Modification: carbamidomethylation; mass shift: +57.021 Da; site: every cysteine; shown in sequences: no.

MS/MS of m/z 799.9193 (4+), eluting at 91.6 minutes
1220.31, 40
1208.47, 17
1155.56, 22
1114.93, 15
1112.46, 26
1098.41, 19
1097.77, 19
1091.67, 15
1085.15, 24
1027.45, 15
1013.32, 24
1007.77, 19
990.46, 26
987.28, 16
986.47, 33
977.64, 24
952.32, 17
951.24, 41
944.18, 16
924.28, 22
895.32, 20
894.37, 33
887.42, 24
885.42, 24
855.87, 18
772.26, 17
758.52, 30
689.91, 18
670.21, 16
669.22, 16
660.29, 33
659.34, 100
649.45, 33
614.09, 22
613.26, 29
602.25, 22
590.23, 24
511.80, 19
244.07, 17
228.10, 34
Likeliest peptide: VQLSGEEKAAVLALWDKVNEEEVGGEALGR
Match confidence: 99%
Elemental formula: C139H226N38O48 | Mass error: +2.2 ppm | Intensity explained: 55% | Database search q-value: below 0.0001 | Observed mass: 3195.648 Da
Peak assignments:
  659.34 y7
  951.24 y17^2+
  1220.31 b22^2+
  228.10 b2
  660.29 y7 M+1
  986.47 y18^2+
  894.37 y16^2+
  758.52 y8
  613.26 b12^2+
  1112.46 b11
  977.64 y18-H2O^2+
  887.42 y9
  1013.32 b10
  1155.56 b21^2+
  924.28 b9-H2O or y26^3+
  602.25 y6
  855.87 b16^2+

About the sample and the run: Protease: trypsin. Instrument and fragmentation method: Orbitrap Fusion, HCD. Low-resolution MS/MS; allow 0.5 m/z on fragment masses.